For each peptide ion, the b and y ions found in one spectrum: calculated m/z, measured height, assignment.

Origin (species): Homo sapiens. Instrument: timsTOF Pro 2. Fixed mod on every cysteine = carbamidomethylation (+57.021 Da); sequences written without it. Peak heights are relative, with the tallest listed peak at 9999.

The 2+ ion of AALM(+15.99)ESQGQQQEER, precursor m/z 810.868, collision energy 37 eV
403.201 <9999> b4
689.321 <5556> y5
874.401 <4968> y7
932.414 <8495> b9
1218.535 <7778> y10

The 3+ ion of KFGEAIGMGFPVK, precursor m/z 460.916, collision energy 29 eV
333.192 <2512> b3
343.234 <4113> y3
462.235 <2646> b4
490.302 <2411> y4
533.272 <7421> b5
547.324 <8988> y5
646.356 <1653> b6
678.364 <2496> y6
703.377 <1771> b7
735.386 <9999> y7
848.470 <1147> y8
891.439 <1534> b9
1038.508 <1500> b10

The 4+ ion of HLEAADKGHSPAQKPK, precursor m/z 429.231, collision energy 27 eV
380.193 <8529> b3
522.267 <1793> b5
523.754 <9999> b10^2+
571.356 <5488> y5
668.409 <5815> y6
755.441 <6249> y7